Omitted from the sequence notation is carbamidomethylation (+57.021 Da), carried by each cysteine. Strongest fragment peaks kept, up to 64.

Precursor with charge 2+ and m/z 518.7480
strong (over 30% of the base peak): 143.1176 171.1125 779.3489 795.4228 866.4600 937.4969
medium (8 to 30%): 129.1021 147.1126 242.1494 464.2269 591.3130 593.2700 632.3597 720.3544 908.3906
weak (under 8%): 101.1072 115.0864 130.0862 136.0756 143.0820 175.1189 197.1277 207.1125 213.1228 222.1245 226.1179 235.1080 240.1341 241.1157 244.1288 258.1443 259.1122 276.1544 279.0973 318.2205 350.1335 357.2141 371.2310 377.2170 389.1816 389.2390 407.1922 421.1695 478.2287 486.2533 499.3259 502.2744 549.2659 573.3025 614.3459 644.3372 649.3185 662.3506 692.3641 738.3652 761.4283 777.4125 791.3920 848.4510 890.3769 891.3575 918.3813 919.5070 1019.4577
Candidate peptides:
1. KEWESMAR [very high, 99%]
Theoretical neutral mass: 1035.4808 Da
Intensity explained: 17%
Ions assigned:
a1: 101.1072
y1: 175.1189
b2-H2O: 240.1341
b2-NH3: 241.1157
b2: 258.1443
y4: 464.2269
y5: 593.2700
y6: 779.3489
y7-H2O: 890.3769
y7-NH3: 891.3575
y7: 908.3906

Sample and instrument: The sample: material: cells. Proteins were cut into peptides with trypsin. Spectra from Orbitrap Fusion Lumos.